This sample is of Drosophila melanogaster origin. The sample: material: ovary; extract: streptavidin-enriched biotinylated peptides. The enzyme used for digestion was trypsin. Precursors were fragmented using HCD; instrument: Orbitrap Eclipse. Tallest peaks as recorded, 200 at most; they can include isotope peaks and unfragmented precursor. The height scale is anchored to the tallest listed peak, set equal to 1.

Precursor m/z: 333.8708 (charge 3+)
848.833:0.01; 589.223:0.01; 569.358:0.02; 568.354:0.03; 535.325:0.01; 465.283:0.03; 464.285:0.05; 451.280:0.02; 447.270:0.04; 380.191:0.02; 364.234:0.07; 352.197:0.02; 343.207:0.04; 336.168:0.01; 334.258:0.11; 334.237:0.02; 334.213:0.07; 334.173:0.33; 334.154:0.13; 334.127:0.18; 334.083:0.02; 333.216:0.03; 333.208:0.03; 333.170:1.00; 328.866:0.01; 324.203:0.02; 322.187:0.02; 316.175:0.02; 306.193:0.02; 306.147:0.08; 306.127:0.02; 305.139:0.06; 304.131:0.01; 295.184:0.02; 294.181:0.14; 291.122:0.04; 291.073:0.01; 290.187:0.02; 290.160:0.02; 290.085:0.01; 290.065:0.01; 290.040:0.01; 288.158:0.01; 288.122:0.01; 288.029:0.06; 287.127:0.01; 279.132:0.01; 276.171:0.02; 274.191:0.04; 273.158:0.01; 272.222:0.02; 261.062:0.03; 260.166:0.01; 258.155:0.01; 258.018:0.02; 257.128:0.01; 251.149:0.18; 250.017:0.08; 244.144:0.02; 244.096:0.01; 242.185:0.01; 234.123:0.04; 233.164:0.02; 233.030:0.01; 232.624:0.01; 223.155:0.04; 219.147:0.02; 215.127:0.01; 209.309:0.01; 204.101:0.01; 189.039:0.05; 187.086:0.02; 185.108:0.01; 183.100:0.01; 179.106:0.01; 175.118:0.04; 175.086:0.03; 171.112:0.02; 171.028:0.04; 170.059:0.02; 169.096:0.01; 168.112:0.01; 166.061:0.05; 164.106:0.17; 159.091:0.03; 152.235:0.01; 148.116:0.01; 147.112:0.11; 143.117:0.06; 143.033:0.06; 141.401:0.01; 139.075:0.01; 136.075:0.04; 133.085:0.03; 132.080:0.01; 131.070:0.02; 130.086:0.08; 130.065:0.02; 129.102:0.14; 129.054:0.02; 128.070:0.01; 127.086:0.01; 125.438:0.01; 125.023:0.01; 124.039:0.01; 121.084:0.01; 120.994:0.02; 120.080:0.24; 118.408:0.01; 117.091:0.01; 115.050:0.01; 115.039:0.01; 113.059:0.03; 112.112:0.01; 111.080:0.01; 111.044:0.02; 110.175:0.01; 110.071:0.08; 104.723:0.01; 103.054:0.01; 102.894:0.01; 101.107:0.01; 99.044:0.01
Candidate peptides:
1) IHLTAGLFK 0.99
Theoretical neutral mass: 998.5913 Da | Cleavages seen: 6 of 8 | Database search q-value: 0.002 | Protein match: Putative hydroxypyruvate isomerase (Gip, P36951) | Position in protein: 105-113 | Neutral mass: 998.591 Da
Assigned peaks: K immonium 101.11, H immonium 110.07, F immonium 120.08, F immonium isotope 121.08, y1-H2O+ 129.10, y1-NH3+ 130.09, y1+ 147.11, y1+ isotope 148.12, a2+ 223.16, b2+ 251.15, y2-H2O+ 276.17, y2+ 294.18, y2+ isotope 295.18, internal HLT 352.20, b3+ 364.23, b4-H2O+ 447.27, y4+ 464.29, b4+ 465.28, y5+ 535.33